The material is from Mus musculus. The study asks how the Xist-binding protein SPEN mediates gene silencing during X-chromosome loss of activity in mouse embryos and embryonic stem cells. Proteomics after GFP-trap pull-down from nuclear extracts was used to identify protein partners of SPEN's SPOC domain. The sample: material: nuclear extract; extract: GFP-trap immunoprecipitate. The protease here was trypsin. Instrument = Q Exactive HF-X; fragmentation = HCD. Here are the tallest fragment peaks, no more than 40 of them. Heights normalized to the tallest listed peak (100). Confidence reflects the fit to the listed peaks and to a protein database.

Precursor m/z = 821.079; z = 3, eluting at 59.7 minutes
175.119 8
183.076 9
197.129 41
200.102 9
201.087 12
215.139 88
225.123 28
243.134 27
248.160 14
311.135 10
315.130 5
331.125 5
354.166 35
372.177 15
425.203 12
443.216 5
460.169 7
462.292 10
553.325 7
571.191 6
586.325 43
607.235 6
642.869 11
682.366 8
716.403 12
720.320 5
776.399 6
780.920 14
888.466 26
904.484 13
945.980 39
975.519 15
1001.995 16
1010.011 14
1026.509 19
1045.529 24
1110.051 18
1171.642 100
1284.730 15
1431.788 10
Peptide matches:
1) EIEAQDSQEFLPVAGNRDTLTK	99%
PTMs: none; Chemical formula: C105H169N29O39; Calculated mass: 2460.2132 Da; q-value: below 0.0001; Taxon: Mus musculus; Neutral mass: 2460.215 Da
Annotated peaks: {"y11": 1171.642, "a2": 215.139, "y11++": 586.325, "int(PV)": 197.129, "y17++": 945.980, "b3-H2O": 354.166, "b2-H2O": 225.123, "b2": 243.134, "y16++": 888.466, "y19++": 1045.529, "y20++": 1110.051, "b3": 372.177, "y9": 975.519, "y12": 1284.730, "y14++": 780.920, "y2": 248.160, "y18++": 1010.011, "y8": 904.484, "b4-H2O": 425.203, "int(EA)": 201.087, "y13++": 716.403, "y12++": 642.869, "y13": 1431.788, "y4": 462.292, "int(EA-H2O)": 183.076, "int(AQ)": 200.102, "int(DSQE)": 460.169, "int(AQD)": 315.130, "int(QDS)": 331.125, "b4": 443.216}